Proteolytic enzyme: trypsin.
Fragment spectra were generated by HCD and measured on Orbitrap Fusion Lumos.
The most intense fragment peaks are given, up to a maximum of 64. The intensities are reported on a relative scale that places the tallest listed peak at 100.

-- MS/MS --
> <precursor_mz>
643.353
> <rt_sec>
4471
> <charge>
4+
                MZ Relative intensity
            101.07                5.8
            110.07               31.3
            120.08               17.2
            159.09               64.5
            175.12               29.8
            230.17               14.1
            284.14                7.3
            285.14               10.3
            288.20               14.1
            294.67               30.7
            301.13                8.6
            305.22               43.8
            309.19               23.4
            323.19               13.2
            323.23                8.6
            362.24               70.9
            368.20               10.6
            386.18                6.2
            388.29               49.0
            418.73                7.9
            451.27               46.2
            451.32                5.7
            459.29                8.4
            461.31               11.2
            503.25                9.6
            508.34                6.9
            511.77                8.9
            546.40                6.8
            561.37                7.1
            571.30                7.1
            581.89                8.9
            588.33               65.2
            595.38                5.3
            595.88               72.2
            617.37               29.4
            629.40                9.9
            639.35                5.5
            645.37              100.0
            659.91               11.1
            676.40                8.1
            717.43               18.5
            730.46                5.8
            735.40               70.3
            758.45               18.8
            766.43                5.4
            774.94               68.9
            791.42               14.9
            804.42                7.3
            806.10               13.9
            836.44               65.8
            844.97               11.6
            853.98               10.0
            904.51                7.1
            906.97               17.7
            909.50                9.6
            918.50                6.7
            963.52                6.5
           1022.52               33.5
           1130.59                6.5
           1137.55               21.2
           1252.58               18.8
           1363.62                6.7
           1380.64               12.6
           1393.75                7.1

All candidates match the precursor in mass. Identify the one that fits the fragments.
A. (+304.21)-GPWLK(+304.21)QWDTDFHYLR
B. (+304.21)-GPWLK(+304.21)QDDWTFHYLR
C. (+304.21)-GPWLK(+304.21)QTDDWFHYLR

B fits best. Series b and y, matched ions: 19 for A, 25 for B and 18 for C.

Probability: 99%
Assigned peaks: 175.12 -> y1 | 288.20 -> y2 | 451.27 -> y3 | 588.33 -> y4 | 294.67 -> y4^2 | 735.40 -> y5 | 368.20 -> y5^2 | 836.44 -> y6 | 418.73 -> y6^2 | 1022.52 -> y7 | 511.77 -> y7^2 | 1137.55 -> y8 | 1252.58 -> y9 | 1380.64 -> y10 | 906.97 -> y11^2 | 963.52 -> y12^2 | 362.24 -> b1 | 459.29 -> b2 | 645.37 -> b3 | 758.45 -> b4 | 595.88 -> b5^2 | 659.91 -> b6^2 | 717.43 -> b7^2 | 774.94 -> b8^2 | 918.50 -> b10^2 | 571.30 -> y4-NH3 | 503.25 -> y7-NH3^2 | 1363.62 -> y10-NH3 | 766.43 -> b8-NH3^2 | 909.50 -> b10-H2O^2 | 617.37 -> a3 | 730.46 -> a4 | 284.14 -> internal PW | 285.14 -> internal FH | 301.13 -> internal HY | 386.18 -> internal TFH | 546.40 -> internal LK(+304.21) | 561.37 -> internal K(+304.21)Q | 676.40 -> internal K(+304.21)QD | 791.42 -> internal K(+304.21)QDD | 101.07 -> imm(Q) | 110.07 -> imm(H) | 120.08 -> imm(F) | 159.09 -> imm(W) | 305.22 -> tag ion